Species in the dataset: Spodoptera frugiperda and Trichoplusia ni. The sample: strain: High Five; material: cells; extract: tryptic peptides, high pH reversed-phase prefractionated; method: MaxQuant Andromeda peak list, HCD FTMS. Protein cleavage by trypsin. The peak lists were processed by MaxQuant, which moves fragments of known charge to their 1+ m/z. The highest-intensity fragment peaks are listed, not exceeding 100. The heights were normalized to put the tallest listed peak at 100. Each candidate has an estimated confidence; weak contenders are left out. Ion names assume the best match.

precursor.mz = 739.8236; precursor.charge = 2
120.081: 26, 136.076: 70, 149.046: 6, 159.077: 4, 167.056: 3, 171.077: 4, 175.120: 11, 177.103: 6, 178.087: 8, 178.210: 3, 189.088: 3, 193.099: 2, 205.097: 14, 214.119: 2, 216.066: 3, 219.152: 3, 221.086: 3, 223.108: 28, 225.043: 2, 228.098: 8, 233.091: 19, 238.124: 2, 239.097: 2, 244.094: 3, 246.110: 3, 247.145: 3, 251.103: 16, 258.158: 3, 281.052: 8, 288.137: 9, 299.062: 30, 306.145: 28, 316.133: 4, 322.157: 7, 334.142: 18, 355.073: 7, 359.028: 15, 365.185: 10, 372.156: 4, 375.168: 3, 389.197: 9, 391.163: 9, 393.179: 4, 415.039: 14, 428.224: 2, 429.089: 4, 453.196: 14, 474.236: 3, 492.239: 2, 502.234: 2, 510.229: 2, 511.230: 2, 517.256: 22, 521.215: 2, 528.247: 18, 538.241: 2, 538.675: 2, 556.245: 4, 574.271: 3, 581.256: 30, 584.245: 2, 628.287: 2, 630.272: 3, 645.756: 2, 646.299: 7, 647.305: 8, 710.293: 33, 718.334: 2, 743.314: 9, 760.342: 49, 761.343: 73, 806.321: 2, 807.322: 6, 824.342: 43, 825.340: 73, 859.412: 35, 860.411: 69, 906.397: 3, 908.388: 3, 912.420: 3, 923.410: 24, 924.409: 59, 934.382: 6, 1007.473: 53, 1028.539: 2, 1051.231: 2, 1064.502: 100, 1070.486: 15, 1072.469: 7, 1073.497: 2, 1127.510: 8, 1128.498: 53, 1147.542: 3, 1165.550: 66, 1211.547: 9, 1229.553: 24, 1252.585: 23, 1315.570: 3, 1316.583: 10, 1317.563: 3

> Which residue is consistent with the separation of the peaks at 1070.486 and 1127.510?
Gap of 57.024 observed, consistent with residue mass 57.021 for glycine (G).

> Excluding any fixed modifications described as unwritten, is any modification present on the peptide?
Yes, this peptide carries oxidation on M11.

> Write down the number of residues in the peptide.
12 residues.

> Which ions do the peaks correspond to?
m/z 175.120: y1
m/z 322.157: y2
m/z 453.196: y3
m/z 581.256: y4
m/z 710.293: y5
m/z 824.342: y6
m/z 923.410: y7
m/z 1070.486: y8
m/z 1127.510: y9
m/z 1315.570: y11
m/z 251.103: b2
m/z 556.245: b5
m/z 258.158: y2-CH4SO
m/z 389.197: y3-CH4SO
m/z 517.256: y4-CH4SO
m/z 646.299: y5-CH4SO
m/z 760.342: y6-CH4SO
m/z 806.321: y6-H2O
m/z 807.322: y6-NH3
m/z 859.412: y7-CH4SO
m/z 906.397: y7-NH3
m/z 233.091: b2-H2O
m/z 334.142: b3-H2O
m/z 391.163: b4-H2O
m/z 223.108: a2
m/z 528.247: a5
m/z 228.098: STG-H2O internal
m/z 246.110: STG internal
m/z 288.137: TGF-H2O internal
m/z 306.145: TGF internal
m/z 393.179: STGF internal
m/z 120.081: immonium F
m/z 136.076: immonium Y

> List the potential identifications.
YSTGFVNEQMM[Oxidation]R
Chance of being right: 0.95
Could also be: none close

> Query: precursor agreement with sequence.
Error -0.2 ppm vs. calculated m/z 739.8238.

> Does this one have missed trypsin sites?
No site was missed.